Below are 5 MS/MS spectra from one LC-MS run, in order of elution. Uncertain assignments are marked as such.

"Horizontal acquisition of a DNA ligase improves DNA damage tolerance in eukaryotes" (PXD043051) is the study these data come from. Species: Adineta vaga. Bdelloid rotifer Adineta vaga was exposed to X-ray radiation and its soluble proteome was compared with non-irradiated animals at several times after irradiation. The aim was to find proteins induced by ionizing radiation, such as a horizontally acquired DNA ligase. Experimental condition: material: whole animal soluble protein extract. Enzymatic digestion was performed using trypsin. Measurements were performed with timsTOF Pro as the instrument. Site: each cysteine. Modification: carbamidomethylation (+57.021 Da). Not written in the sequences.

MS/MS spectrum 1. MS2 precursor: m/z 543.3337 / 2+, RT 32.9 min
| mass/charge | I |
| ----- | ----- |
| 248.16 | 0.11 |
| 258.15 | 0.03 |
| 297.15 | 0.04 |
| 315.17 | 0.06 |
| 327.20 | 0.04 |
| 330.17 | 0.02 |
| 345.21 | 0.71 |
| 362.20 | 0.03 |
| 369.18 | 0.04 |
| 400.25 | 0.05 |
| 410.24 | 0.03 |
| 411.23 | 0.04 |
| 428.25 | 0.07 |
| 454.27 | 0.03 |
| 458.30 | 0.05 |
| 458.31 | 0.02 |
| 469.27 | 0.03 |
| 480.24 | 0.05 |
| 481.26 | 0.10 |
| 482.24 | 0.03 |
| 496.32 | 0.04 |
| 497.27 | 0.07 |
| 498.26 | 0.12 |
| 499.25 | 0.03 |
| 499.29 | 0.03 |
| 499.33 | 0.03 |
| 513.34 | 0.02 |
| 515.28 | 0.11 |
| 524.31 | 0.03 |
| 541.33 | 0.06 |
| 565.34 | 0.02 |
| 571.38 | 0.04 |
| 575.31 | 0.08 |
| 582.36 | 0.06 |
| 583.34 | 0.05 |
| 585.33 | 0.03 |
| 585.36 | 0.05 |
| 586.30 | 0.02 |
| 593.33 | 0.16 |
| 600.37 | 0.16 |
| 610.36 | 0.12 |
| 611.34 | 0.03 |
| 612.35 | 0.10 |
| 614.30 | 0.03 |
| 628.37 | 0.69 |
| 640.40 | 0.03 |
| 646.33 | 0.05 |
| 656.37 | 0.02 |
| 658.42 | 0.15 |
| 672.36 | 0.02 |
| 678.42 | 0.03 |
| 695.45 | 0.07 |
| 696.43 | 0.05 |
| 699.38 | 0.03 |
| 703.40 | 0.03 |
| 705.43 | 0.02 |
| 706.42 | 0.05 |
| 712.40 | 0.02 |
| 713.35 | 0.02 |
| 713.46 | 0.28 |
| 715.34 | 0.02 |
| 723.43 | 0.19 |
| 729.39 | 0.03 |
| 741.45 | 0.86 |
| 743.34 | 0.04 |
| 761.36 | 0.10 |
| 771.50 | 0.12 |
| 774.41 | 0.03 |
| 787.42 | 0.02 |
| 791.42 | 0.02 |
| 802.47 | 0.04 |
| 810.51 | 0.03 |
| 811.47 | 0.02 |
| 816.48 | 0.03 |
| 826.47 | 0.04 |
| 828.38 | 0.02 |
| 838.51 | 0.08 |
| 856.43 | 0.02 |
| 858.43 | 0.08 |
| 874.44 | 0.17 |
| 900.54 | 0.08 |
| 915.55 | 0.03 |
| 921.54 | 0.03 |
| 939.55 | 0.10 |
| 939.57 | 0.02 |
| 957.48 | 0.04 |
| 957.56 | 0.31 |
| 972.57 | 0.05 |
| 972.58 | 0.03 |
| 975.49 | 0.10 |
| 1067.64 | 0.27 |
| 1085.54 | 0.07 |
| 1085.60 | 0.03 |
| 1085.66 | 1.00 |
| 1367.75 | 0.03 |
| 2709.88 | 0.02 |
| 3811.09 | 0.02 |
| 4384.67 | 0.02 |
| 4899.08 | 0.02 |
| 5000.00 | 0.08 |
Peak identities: 248.16 [y_2+], 327.20 [y_3-H2O+], 330.17 [internal-EIS], 345.21 [y_3+], 400.25 [a_4+], 410.24 [b_4-H2O+], 411.23 [b_4-NH3+], 428.25 [b_4+], 458.30 [y_4+], 513.34 [a_5+], 524.31 [b_5-NH3+], 541.33 [b_5+], 600.37 [a_6+], 610.36 [b_6-H2O+], 611.34 [b_6-NH3+], 628.37 [b_6+], 640.40 [y_6-H2O+], 658.42 [y_6+], 713.46 [a_7+], 723.43 [b_7-H2O+], 741.45 [b_7+], 810.51 [a_8+], 838.51 [b_8+], 900.54 [y_8+], 921.54 [b_9-H2O+], 939.55 [b_9+], 1085.66 [parent+]
Suggested sequence: GKLEISIPTK
Confidence in the match: 70%
Other contenders: none found
Apparently also in the isolation window: KLQLNDVIKPTTEK, 3+, precursor 542.99. Ions: 575.31 [y_5+], 703.40 [y_6+], 712.40 [b_6+], 811.47 [b_7+], 816.48 [y_7+], 915.55 [y_8+]

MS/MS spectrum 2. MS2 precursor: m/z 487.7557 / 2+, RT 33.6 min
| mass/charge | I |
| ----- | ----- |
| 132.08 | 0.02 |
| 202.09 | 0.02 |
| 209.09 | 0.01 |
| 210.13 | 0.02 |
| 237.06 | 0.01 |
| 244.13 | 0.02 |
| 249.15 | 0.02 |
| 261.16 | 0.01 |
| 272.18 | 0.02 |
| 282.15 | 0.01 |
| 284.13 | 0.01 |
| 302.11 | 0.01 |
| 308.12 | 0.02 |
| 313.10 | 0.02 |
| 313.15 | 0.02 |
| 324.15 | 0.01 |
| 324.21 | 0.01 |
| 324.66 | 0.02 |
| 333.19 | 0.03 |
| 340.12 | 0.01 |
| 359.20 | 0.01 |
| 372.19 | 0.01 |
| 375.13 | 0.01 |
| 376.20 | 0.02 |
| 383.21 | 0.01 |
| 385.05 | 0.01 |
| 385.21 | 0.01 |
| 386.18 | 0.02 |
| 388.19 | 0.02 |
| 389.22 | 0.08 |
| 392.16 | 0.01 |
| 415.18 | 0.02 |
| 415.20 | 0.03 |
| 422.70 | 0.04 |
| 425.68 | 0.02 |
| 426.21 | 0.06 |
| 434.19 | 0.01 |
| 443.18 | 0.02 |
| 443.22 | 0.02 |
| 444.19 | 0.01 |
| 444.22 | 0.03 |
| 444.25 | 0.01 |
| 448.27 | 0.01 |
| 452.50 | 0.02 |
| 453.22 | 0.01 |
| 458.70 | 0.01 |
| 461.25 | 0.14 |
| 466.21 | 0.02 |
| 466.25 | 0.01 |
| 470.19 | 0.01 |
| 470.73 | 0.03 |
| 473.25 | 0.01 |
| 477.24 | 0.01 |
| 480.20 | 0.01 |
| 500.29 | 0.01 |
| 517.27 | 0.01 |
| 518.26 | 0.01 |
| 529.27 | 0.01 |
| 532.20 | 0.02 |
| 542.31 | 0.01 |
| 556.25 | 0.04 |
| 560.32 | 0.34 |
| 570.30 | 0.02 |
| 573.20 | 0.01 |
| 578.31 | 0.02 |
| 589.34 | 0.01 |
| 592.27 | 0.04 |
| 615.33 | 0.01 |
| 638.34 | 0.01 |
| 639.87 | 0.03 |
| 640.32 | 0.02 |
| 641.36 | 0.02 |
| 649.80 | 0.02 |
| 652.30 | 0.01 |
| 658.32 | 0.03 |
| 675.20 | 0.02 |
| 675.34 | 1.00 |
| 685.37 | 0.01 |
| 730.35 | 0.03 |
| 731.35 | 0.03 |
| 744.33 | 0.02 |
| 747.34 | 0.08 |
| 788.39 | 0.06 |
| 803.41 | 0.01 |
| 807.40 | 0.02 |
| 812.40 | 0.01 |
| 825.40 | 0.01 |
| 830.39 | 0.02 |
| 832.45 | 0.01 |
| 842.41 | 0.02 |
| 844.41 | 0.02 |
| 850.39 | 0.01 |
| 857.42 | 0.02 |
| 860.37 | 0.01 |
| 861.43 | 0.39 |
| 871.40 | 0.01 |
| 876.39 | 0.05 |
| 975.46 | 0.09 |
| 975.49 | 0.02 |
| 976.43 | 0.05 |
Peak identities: 272.18 [a_2+], 302.11 [internal-WD], 333.19 [y_3+], 415.20 [b_3+], 422.70 [y_7-NH3++], 444.22 [y_4-NH3+], 461.25 [y_4+], 542.31 [y_5-H2O+], 560.32 [y_5+], 658.32 [y_6-NH3+], 675.34 [y_6+], 844.41 [y_7-NH3+], 861.43 [y_7+]
Suggested sequence: LWDVQTGR
Confidence in the match: 90%
Other contenders: none found
Mods: none | Formula: C43H67N13O13 | Bonds covered: 5 of 7

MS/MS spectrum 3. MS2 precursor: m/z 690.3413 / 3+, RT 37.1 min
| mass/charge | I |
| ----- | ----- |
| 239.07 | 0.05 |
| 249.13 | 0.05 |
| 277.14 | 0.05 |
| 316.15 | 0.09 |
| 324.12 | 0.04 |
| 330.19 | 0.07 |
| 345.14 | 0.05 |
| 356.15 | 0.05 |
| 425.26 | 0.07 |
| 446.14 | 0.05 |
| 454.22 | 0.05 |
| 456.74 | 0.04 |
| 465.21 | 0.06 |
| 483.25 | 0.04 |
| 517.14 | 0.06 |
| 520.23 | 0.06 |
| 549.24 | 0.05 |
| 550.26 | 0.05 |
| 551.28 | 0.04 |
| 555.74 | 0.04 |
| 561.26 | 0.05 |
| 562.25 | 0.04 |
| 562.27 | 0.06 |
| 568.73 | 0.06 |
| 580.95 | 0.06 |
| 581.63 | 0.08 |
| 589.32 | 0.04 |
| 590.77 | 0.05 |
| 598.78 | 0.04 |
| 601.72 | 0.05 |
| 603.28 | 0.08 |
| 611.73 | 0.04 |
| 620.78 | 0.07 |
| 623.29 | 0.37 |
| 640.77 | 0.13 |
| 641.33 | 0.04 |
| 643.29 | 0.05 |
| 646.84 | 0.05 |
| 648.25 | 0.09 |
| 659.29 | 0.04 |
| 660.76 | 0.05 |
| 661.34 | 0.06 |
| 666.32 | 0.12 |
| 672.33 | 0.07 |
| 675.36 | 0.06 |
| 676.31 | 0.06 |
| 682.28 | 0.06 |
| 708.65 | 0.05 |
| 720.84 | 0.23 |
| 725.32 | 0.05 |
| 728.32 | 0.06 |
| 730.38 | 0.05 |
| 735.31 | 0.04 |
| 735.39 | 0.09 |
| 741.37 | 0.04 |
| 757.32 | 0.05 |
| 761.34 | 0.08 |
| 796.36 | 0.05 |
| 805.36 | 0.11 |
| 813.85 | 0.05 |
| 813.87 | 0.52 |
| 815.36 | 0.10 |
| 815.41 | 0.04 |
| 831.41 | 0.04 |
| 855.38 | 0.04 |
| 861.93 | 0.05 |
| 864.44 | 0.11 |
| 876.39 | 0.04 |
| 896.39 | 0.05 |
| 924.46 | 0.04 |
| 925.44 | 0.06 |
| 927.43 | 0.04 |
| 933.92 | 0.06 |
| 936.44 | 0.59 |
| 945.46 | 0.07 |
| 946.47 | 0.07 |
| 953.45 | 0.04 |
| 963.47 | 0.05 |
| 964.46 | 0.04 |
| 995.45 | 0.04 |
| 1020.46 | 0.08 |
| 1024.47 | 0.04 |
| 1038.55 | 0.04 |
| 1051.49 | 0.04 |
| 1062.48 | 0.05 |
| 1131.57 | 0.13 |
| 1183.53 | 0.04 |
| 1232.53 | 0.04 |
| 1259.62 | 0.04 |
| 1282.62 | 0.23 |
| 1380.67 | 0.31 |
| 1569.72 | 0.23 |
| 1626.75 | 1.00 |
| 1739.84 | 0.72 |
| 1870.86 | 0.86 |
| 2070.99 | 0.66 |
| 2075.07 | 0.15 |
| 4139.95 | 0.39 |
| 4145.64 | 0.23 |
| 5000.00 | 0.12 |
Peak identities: 345.14 [internal-GEAS], 425.26 [b_4-H2O+], 676.31 [y_11-H2O++], 720.84 [y_12++], 805.36 [y_14-NH3++], 813.87 [y_14++], 924.46 [b_9+], 927.43 [y_16-NH3++], 963.47 [b_10-H2O+], 1282.62 [y_10+], 1569.72 [y_13+], 1626.75 [y_14+], 1739.84 [y_15+], 1870.86 [y_16+]
Suggested sequence: VVMIGEASHGTHEFYVHR
Confidence in the match: 85%
Other contenders: none found
Mods: none | Formula: C92H137N27O26S | Bonds covered: 7 of 17

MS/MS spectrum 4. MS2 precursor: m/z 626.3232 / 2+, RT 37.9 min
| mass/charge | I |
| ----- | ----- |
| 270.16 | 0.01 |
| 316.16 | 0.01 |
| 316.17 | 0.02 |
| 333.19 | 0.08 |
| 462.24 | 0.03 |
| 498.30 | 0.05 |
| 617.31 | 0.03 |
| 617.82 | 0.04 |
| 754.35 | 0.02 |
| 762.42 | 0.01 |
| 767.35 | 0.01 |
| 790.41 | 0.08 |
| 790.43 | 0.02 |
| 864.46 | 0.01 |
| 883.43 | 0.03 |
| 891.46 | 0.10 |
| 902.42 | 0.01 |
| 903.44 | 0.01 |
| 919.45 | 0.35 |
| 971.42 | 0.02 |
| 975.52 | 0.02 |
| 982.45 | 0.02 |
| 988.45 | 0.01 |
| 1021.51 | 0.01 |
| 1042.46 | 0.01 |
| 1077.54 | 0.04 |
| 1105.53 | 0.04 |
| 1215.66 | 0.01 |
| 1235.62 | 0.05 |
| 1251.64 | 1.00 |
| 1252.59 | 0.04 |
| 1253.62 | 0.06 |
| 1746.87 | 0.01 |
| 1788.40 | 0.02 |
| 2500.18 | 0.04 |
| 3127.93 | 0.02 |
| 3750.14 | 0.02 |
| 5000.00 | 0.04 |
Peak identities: 316.17 [y_2-NH3+], 333.19 [y_2+], 462.24 [y_3+], 498.30 [b_4+], 617.31 [parent-H2O++], 617.82 [parent-NH3++], 754.35 [y_5+], 790.41 [b_6+], 891.46 [a_7+], 902.42 [b_7-NH3+], 919.45 [b_7+], 982.45 [y_7+], 1077.54 [y_8-H2O+], 1105.53 [b_8+], 1251.64 [parent+]
Suggested sequence: RIIDEYEWK
Confidence in the match: 90%
Other contenders: none found
Mods: none | Formula: C58H86N14O17 | Bonds covered: 5 of 8

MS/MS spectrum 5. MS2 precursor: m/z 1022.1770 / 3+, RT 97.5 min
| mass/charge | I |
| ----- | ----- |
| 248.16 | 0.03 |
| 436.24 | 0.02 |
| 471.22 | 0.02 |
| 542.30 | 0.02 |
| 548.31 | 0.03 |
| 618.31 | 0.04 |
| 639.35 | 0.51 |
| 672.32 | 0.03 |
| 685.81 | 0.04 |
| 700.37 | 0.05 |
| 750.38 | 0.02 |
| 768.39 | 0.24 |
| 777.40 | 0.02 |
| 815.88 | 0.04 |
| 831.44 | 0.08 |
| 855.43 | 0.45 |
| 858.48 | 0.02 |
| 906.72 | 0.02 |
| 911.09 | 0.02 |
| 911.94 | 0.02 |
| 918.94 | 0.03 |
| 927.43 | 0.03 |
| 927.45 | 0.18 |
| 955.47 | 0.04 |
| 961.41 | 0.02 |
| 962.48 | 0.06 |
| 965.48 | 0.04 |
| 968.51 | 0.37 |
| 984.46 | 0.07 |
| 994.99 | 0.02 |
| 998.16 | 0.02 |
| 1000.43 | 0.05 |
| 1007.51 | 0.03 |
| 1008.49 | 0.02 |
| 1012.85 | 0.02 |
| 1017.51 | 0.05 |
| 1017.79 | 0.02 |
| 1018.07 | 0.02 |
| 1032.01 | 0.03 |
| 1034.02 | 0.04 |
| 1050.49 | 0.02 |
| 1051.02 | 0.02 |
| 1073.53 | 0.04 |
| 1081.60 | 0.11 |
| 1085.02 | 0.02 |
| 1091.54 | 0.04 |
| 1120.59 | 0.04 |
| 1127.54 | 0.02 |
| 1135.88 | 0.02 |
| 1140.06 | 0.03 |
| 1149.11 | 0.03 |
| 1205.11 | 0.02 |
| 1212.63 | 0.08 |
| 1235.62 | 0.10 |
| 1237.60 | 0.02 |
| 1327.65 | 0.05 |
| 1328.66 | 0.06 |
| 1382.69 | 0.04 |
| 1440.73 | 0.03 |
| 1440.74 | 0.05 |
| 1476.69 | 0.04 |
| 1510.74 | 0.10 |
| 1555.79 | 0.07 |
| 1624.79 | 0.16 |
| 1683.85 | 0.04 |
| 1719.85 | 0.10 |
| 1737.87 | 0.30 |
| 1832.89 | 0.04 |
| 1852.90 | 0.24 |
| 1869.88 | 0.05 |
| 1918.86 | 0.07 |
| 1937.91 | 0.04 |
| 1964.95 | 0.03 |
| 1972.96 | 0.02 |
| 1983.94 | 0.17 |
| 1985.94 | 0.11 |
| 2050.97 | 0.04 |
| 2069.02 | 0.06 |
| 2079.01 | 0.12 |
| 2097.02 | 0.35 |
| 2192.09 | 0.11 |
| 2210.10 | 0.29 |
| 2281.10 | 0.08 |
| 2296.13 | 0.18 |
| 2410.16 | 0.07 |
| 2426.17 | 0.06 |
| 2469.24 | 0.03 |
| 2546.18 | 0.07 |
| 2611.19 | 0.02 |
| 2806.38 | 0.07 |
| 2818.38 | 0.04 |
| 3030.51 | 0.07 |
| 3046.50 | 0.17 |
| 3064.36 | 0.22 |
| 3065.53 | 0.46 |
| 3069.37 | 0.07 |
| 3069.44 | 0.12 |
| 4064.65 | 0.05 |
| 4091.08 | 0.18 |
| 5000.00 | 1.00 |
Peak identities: no assignments
Suggested sequence: no reliable match